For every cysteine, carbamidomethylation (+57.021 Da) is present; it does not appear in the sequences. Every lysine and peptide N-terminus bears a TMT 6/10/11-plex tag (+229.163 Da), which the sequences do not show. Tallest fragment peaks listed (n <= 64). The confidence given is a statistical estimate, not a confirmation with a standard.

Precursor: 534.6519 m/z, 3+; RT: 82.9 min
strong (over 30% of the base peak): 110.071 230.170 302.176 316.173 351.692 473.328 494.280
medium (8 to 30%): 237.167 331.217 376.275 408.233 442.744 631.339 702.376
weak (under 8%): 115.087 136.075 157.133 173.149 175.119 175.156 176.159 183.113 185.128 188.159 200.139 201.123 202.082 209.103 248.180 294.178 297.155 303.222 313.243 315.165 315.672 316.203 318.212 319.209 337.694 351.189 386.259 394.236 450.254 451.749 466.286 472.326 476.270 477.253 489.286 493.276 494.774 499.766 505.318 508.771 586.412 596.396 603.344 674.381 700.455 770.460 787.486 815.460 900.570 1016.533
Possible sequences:
1. TYHALSNLPK (0.99)
Molecular formula: C68[13C]8H122N16[15N]2O19 | Share of listed intensity explained: 87% | Bonds covered: 9 of 9 | Protein match: 26S proteasome non-ATPase regulatory subunit 11 (Psmd11, Q8BG32) | Position in protein: 176-185 | Neutral mass: 1600.934 Da
Peaks accounted for: 110.071 imm. H | 136.075 imm. Y | 157.133 internal AL-CO | 183.113 internal LS-H2O | 185.128 internal AL | 201.123 internal LS | 202.082 internal SN | 209.103 internal HA | 230.170 intact tag | 237.167 y_2²⁺ | 297.155 internal LSN-H2O | 303.222 a_1 | 315.165 internal LSN | 316.173 b_3²⁺ | 331.217 b_1 | 351.692 b_4²⁺ | 376.275 y_1 | 408.233 b_5²⁺ | 442.744 b_6-H2O²⁺ | 451.749 b_6²⁺ | 466.286 a_2 | 473.328 y_2 | 476.270 b_2-H2O | 494.280 b_2 | 499.766 b_7-H2O²⁺ | 508.771 b_7²⁺ | 586.412 y_3 | 603.344 a_3 | 631.339 b_3 | 674.381 a_4 | 700.455 y_4 | 702.376 b_4 | 770.460 y_5-NH3 | 787.486 y_5 | 815.460 b_5 | 900.570 y_6 | 1016.533 b_7

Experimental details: Sample from Mus musculus. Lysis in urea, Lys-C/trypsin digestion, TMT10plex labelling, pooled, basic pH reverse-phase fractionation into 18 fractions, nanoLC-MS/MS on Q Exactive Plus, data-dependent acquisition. Experimental condition: material: primary lung fibroblasts; tmt channels: control, hypoosmotic, hyperosmotic, low temperature, high temperature (duplicates) mixed in one run. The enzyme used for digestion was trypsin. These are HCD spectra.